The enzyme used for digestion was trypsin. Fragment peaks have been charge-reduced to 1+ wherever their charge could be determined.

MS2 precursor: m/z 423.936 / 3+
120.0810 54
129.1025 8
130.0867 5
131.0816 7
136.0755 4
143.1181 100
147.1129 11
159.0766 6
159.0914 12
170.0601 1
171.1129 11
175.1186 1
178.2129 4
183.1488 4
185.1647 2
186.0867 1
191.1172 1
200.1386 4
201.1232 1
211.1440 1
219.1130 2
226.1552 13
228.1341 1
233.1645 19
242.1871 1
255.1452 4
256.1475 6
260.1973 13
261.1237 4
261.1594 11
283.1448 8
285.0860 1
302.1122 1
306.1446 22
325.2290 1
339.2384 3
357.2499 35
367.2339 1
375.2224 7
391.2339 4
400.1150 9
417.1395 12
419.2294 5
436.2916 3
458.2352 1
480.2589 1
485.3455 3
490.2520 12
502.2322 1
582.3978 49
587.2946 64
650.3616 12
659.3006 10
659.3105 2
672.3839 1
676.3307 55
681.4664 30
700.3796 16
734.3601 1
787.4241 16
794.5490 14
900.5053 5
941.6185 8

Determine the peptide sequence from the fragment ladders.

With m/z 423.936 and charge 3+, the precursor has a neutral mass of 1268.786 Da.

The y-ion series, read from the C-terminus, with a start of 19.018 (water plus a proton):
y1 147.1129: +128.0951 = K
y2 260.1973: +113.0844 = L/I
y3 357.2499: +97.0526 = P
y4 485.3455: +128.0956 = K
y5 582.3978: +97.0523 = P
y6 681.4664: +99.0686 = V
y7 794.5490: +113.0826 = L/I
y8 941.6185: +147.0695 = F
Last y -> MH+ (whole peptide): 328.17 = a gap that this step does not resolve

Together the steps give {328.17}FLVPKPLK, with each open stretch written as its mass. Any L could be I.

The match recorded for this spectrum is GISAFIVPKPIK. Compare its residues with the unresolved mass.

328.17 Da is GISA, whose residues add up to 328.175.
Peptide mass: 1268.786 Da (calculated).

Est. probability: 99%
Peak assignments:
imm(F)	120.0810
y1-H2O	129.1025
y1-NH3	130.0867
internal SA-CO	131.0816
a2	143.1181
y1	147.1129
internal SA	159.0766
b2	171.1129
internal PI-CO	183.1488
internal AF-CO	191.1172
internal IS	201.1232
internal PI	211.1440
internal AF	219.1130
internal PK	226.1552
internal FI-CO	233.1645
y2-H2O	242.1871
y2	260.1973
internal FI	261.1594
internal SAF	306.1446
y3-H2O	339.2384
y3	357.2499
y10³⁺	367.2339
internal ISAF	419.2294
internal PKPI	436.2916
b5-H2O	458.2352
y4	485.3455
y5	582.3978
y6	681.4664
y7	794.5490
y8	941.6185